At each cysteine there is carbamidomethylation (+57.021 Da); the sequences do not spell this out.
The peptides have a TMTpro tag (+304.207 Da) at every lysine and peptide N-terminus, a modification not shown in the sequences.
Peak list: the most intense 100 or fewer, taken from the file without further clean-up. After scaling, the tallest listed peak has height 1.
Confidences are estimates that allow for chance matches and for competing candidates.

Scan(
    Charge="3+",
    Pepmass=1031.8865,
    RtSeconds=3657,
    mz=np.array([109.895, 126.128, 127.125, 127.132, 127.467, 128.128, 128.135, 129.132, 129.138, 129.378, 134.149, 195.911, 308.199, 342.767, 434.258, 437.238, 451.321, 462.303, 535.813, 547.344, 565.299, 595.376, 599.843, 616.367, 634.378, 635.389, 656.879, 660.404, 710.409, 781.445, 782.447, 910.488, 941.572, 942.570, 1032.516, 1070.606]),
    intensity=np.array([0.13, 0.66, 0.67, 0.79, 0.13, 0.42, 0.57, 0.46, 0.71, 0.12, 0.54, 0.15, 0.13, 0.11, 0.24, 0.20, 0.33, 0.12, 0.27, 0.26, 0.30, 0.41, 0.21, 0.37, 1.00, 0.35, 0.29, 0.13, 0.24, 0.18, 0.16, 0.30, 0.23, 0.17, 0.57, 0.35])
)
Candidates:
1) ELSPPLEQLIDQMANTVEADGSK (prob. 90%)
Modified residues: only the fixed ones
Monoisotopic mass: 3092.6197 Da
Bonds covered: 10 of 22
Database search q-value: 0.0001
Protein: Spire type actin nucleation factor 1 (Spire1, A0A5H1ZRL1)
Residues: 134-156
Neutral mass: 3092.638 Da
Residues the ladder does not order: P4-L6, Q8-V17, G21-S22
Peak identities:
451.321 y1
595.376 y3
710.409 y4
781.445 y5
910.488 y6
434.258 b1
547.344 b2
634.378 b3
941.572 b6
1070.606 b7
616.367 b3-H2O
308.199 internal PPL
565.299 internal PPLEQ
126.128 reporter
127.125 reporter
127.132 reporter
128.128 reporter
128.135 reporter
129.132 reporter
129.138 reporter
134.149 reporter
782.447 y5 iso1
942.570 b6 iso1

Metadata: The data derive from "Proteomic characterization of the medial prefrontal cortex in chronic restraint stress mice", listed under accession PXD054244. Source species: Mus musculus. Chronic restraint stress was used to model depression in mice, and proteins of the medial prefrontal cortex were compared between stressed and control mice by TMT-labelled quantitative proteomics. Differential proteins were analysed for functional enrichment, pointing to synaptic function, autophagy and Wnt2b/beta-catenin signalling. Protease for the digest: trypsin. Instrument = Orbitrap Fusion Lumos.